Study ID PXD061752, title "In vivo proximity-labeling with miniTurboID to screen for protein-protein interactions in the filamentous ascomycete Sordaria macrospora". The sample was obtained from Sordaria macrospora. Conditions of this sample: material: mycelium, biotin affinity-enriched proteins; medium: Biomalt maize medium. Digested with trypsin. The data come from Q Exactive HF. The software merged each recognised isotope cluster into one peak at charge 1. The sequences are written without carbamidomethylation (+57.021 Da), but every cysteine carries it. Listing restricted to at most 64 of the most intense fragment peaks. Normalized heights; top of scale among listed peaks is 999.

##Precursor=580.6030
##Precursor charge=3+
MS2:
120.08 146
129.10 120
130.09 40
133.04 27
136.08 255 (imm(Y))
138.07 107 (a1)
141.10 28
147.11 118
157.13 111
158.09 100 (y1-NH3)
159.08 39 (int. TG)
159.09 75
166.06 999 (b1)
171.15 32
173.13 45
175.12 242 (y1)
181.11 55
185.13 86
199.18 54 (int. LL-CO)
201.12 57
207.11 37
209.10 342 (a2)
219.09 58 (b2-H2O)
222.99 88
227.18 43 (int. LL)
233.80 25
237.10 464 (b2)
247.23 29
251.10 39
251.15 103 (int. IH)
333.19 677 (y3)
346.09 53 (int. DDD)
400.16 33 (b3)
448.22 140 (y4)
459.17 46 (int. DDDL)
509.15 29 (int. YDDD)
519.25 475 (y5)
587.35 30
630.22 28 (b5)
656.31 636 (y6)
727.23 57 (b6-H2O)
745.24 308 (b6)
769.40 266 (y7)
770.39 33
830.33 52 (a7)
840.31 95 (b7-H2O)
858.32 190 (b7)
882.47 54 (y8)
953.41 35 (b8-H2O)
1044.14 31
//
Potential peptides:
  [Formyl]-HAYDDDLLIHADTGR	0.85
  none of these	0.15
Elemental formula: C74H110N22O27 | Monoisotopic mass: 1738.7911 Da | Error: -2.2 ppm | Bonds covered: 12 of 14 | From protein: DUF8035 domain-containing protein (SMACR_01312, A0A8S8ZXL7) | Location: 278-292 | Precursor neutral mass: 1738.787 Da | Order not fixed by the main ion series: T13-G14